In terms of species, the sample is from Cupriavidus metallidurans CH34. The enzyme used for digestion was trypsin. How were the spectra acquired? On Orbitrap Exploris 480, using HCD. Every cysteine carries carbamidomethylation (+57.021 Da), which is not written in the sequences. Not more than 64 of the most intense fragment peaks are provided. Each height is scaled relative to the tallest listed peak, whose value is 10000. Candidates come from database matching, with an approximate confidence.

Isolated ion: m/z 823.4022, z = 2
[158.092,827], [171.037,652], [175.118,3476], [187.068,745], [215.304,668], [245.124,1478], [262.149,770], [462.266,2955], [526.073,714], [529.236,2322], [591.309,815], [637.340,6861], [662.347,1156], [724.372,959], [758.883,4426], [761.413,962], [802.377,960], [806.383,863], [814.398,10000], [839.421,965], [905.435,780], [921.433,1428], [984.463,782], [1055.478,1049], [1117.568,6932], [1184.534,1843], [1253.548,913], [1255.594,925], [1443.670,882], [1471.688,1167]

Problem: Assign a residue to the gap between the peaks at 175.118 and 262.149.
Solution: A gap of 87.031 fits serine (S), residue mass 87.032.

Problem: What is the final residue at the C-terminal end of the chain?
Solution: Arginine [R].

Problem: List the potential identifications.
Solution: {"EGADRPVCVAESISR": 0.99}

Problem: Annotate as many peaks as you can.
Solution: 175.118: y1; 262.149: y2; 462.266: y4; 591.309: y5; 662.347: y6; 761.413: y7; 921.433: y8; 1117.568: y10; 637.340: y11²⁺; 758.883: y14²⁺; 187.068: b2; 529.236: b5; 984.463: b9; 1055.478: b10; 1184.534: b11; 1471.688: b14; 158.092: y1-NH3; 245.124: y2-NH3; 1253.548: b12-H2O; 814.398: p-H2O²⁺

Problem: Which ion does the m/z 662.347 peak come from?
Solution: m/z 662.347 is y6: the last 6 residues (AESISR), charge 1+.

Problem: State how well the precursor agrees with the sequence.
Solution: The deviation from the calculated m/z of 823.4018 is +0.5 ppm.